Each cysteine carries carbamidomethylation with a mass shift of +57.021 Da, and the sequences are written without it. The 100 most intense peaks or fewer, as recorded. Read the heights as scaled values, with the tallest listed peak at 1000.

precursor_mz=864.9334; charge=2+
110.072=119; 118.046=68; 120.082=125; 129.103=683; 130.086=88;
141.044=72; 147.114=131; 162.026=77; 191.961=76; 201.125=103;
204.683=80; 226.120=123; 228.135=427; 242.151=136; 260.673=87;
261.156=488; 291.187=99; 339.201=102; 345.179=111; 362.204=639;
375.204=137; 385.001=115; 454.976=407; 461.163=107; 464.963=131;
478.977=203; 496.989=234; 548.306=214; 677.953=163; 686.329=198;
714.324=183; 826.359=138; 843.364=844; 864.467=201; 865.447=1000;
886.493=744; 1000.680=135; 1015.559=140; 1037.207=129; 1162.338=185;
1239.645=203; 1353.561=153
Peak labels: imm(H) = 110.072, imm(F) = 120.082, y1-H2O+ = 129.103, y1-NH3+ = 130.086, y1+ = 147.114, internal VT = 201.125, b2+ = 228.135, internal LQ = 242.151, y2+ = 261.156, y3-NH3+ = 345.179, y3+ = 362.204, b3+ = 375.204, y5+ = 548.306, a6+ = 686.329, b6+ = 714.324, b7+ = 843.364, y8+ = 886.493, y9+ = 1015.559, y11+ = 1239.645
Candidate: INFDSHEPLQSVTNK [very high, 99%]
Chemical formula: C75H117N21O26 | Error: +2.5 ppm | Explained intensity: 58% | Protein: DBF4-type zinc finger-containing protein 2 (ZDBF2, Q9HCK1) | Taxon: Homo sapiens

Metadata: The sample was obtained from Homo sapiens. Recorded for this sample: strain: HEK293T; material: cells; method: Q Exactive, data-dependent MS/MS. The peptides come from proteins digested with trypsin. Peptides were fragmented with HCD.